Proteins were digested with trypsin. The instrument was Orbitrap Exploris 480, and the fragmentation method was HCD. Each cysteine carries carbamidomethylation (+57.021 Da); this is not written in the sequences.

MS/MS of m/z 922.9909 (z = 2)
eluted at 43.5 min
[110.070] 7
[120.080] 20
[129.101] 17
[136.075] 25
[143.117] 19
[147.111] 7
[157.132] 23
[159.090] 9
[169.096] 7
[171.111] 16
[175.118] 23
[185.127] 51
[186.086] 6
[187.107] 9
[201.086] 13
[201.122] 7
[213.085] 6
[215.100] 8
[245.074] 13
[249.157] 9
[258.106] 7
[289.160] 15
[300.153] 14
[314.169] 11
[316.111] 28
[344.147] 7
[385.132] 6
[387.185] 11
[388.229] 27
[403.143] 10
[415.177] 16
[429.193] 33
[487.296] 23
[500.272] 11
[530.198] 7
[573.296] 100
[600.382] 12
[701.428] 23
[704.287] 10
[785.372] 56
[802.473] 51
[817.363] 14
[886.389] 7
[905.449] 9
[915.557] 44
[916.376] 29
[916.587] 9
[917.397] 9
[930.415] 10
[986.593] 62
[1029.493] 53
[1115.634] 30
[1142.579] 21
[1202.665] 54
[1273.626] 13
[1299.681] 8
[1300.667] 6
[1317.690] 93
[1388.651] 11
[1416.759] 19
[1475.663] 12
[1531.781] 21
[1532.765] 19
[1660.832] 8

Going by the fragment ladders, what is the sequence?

The precursor at m/z 922.9909 with charge 2+ has a neutral mass of 1843.967 Da.

In the y series, reading runs from the C-terminus and begins at water plus a proton (19.018):
y1 175.118: +156.100 = R
y2 289.160: +114.042 = N
y3 388.229: +99.069 = V
y4 487.296: +99.067 = V
y5 600.382: +113.086 = L/I
y6 701.428: +101.046 = T
y7 802.473: +101.045 = T
y8 915.557: +113.084 = L/I
y9 986.593: +71.036 = A
y10 1115.634: +129.041 = E
y11 1202.665: +87.031 = S
y12 1317.690: +115.025 = D
y13 1416.759: +99.069 = V
y14 1531.781: +115.022 = D
y15 1660.832: +129.051 = E
Going from the last y ion to the whole peptide (MH+): 184.14 = a stretch of undetermined residues

b series read N-terminus first; origin at a proton (1.007):
b2 185.127: +184.120 = maybe A + L/I; order not shown
b3 314.169: +129.042 = E
b4 429.193: +115.024 = D

These singly charged ions give only part of the sequence: [184.120]EDVDSEALTTLVVNR. Mass does not tell L from I, so L stands for either.

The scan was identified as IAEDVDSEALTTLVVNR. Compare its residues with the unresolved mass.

184.120 Da is IA, whose residues add up to 184.121.
Total: 1843.953 Da calculated, 1843.967 Da from the precursor.

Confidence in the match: 0.90
What each peak is: y1 at 175.118 | y2 at 289.160 | y3 at 388.229 | y4 at 487.296 | y5 at 600.382 | y6 at 701.428 | y7 at 802.473 | y8 at 915.557 | y9 at 986.593 | y10 at 1115.634 | y11 at 1202.665 | y12 at 1317.690 | y13 at 1416.759 | y14 at 1531.781 | y15 at 1660.832 | b2 at 185.127 | b3 at 314.169 | b4 at 429.193 | y12-H2O at 1299.681 | y12-NH3 at 1300.667 | a2 at 157.132 | DV-CO internal at 187.107 | AE internal at 201.086 | DV internal at 215.100 | ED internal at 245.074 | AED internal at 316.111 | DSEA internal at 403.143 | AEDV internal at 415.177